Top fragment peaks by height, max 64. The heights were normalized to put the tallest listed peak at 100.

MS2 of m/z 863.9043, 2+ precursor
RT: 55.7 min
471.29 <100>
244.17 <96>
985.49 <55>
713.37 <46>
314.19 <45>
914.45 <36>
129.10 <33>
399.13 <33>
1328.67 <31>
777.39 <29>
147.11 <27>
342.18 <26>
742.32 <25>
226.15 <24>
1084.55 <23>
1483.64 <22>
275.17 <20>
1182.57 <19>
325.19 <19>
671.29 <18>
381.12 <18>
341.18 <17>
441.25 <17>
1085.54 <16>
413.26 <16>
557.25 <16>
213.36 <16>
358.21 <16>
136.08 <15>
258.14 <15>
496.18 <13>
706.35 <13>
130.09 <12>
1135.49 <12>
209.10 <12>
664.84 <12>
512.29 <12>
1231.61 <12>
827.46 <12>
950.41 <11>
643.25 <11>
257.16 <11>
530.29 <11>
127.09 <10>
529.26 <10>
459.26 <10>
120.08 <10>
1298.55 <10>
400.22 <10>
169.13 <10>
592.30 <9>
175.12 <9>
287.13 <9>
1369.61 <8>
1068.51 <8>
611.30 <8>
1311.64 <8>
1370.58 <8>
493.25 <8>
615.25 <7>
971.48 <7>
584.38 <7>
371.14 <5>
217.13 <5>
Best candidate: C(+39.99)ASPPFVAHANYANPK
Estimated confidence: 70%
Measured neutral mass: 1725.794 Da
Annotation: {"F immonium": 120.08, "y1-H2O": 129.10, "y1-NH3": 130.09, "Y immonium": 136.08, "y1": 147.11, "int. AH": 209.10, "y2-H2O": 226.15, "y2": 244.17, "y3-NH3": 341.18, "int. PPF": 342.18, "y3": 358.21, "a4": 371.14, "b4-H2O": 381.12, "b4": 399.13, "int. PPFV": 441.25, "y9^2": 493.25, "b5": 496.18, "int. PPFVA": 512.29, "y5": 592.30, "b6": 643.25, "y12^2": 664.84, "y6": 706.35, "y13^2": 713.37, "b7": 742.32, "y7": 777.39, "y8": 914.45, "b9": 950.41, "y9": 985.49, "y10": 1084.55, "b11": 1135.49, "y11": 1231.61, "b12": 1298.55, "y12-NH3": 1311.64, "y12": 1328.67, "b13": 1369.61, "b14": 1483.64}

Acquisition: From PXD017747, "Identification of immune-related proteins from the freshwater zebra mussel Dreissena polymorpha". The sample under study is from Dreissena polymorpha. The digesting enzyme was trypsin. Which instrument? Q Exactive HF.